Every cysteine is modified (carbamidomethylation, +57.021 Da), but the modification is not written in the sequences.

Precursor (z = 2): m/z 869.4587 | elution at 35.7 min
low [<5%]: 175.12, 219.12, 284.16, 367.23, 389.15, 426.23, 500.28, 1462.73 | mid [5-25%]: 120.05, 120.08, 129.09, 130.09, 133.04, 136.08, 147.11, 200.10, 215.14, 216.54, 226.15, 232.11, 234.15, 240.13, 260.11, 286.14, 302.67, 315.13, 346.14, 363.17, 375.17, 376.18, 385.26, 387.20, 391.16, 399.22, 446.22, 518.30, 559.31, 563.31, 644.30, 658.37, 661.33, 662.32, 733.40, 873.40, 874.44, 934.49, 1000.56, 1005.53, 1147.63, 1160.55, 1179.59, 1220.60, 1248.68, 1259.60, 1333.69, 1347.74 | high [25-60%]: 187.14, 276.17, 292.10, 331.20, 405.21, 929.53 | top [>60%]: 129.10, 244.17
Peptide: FKEISQAFEVLSDPK
P(correct): 0.98
Mods: none
Formula: C80H124N18O25
Explained intensity: 45%
Cleavages seen: 10 of 14
Source protein: DnaJ subfamily A (EmuJ_000101800, A0A087VYQ3)
Residues: 46-60
Taxon: Echinococcus multilocularis
Observed mass: 1736.903 Da
Order not shown by the fragments: F1-K2, S5-Q6, F8-E9, S12-D13
Assignments: 147.11 is y1+, 244.17 is y2+, 446.22 is y4+, 559.31 is y5+, 658.37 is y6+, 934.49 is y8+, 1005.53 is y9+, 1220.60 is y11+, 1333.69 is y12+, 1462.73 is y13+, 276.17 is b2+, 405.21 is b3+, 518.30 is b4+, 733.40 is b6+, 1179.59 is b10+, 129.10 is y1-H2O+, 130.09 is y1-NH3+, 226.15 is y2-H2O+, 387.20 is b3-H2O+, 500.28 is b4-H2O+, 376.18 is internal-FEV, 120.08 is F immonium
Probable second peptide in the scan: SGM[Oxidation]VVTFAPVGISTEVK (2+), giving 292.10 is b3+, 391.16 is b4+, 929.53 is y9+, 1000.56 is y10+, 1147.63 is y11+, 1248.68 is y12+

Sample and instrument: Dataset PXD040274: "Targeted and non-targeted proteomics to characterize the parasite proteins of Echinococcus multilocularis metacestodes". Sample: Echinococcus multilocularis. Sample details: material: metacestode vesicle tissue; method: nanoLC C18, Q Exactive, data-dependent label-free. The peptides result from digestion with trypsin. Ion dissociation was performed by HCD.